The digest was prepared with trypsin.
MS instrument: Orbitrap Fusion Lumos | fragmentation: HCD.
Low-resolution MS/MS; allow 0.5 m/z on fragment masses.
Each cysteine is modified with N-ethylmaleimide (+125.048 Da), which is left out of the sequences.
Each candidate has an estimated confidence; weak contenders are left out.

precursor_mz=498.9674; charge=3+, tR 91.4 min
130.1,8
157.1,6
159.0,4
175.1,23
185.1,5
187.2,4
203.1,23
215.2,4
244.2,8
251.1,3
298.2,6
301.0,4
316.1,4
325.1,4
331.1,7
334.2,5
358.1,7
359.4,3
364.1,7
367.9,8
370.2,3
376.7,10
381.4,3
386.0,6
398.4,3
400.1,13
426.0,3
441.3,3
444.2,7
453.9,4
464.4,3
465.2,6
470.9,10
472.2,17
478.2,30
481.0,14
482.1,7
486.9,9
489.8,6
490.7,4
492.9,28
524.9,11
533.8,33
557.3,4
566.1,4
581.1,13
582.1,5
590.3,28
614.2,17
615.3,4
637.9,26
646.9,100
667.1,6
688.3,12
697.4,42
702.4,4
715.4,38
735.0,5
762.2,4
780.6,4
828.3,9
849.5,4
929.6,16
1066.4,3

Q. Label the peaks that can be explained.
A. 244.2 -> y(2) | 331.1 -> y(3) | 444.2 -> y(4) | 557.3 -> y(5) | 715.4 -> y(7) | 358.1 -> y(7)²⁺ | 929.6 -> y(9) | 533.8 -> y(10)²⁺ | 590.3 -> y(11)²⁺ | 646.9 -> y(12)²⁺ | 697.4 -> y(13)²⁺ | 203.1 -> b(2) | 316.1 -> b(3) | 334.2 -> b(6)²⁺ | 441.3 -> b(8)²⁺ | 130.1 -> y(1)-NH3 | 524.9 -> y(10)-H2O²⁺ | 637.9 -> y(12)-H2O²⁺ | 688.3 -> y(13)-H2O²⁺ | 185.1 -> b(2)-H2O | 298.2 -> b(3)-H2O | 175.1 -> a(2) | 492.9 -> parent-H2O³⁺

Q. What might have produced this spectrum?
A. TTILHTITGLLSPK
Reliability: 99%

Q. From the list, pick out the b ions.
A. b2, b3, b6 and b8.